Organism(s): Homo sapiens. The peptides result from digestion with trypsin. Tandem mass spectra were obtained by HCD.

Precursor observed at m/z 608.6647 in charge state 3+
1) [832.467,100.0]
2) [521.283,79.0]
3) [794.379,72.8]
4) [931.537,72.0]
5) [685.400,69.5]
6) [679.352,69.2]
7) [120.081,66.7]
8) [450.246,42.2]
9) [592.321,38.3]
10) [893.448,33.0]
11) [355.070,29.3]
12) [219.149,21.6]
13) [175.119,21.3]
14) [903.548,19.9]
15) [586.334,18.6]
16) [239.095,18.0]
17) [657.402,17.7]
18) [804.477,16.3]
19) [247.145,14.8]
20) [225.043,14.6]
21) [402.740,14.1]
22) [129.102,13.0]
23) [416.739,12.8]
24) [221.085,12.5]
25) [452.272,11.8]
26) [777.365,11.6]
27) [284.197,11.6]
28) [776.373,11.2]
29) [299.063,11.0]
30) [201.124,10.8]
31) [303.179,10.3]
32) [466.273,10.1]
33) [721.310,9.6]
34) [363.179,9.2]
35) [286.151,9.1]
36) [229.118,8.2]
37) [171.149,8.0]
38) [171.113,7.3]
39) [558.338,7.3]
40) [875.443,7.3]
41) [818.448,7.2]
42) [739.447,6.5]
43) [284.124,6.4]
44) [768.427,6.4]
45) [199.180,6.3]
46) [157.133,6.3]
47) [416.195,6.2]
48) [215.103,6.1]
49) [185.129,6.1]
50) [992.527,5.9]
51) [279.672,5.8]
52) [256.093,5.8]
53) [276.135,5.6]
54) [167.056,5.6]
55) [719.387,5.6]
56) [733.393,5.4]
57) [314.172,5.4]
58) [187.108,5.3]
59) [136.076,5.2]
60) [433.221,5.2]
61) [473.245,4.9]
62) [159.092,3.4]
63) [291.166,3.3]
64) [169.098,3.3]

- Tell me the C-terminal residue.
  The residue is arginine (R).

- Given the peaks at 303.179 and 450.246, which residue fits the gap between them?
  Here the gap is 147.067, a match for phenylalanine (F) with its residue mass of 147.068.

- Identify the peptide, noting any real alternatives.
  SSARAIVFVVDSAAFQR [confident, 99%]

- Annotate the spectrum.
  120.081 = F immonium, 157.133 = AI-CO internal, 175.119 = y1, 185.129 = AI internal, 187.108 = VD-CO internal, 215.103 = VD internal, 219.149 = VF-CO internal, 247.145 = VF internal, 276.135 = FQ internal, 284.197 = AIV internal, 286.151 = y2-NH3, 303.179 = y2, 314.172 = VVD internal, 416.739 = b8++, 433.221 = y3-NH3, 450.246 = y3, 466.273 = b9++, 473.245 = b5, 521.283 = y4, 558.338 = a6, 586.334 = b6, 592.321 = y5, 657.402 = a7, 679.352 = y6, 685.400 = b7, 776.373 = y7-H2O, 794.379 = y7, 804.477 = a8, 832.467 = b8, 875.443 = y8-H2O, 893.448 = y8, 903.548 = a9, 931.537 = b9

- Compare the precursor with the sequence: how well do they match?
  The error is +1.8 ppm relative to the theoretical m/z of 608.6636.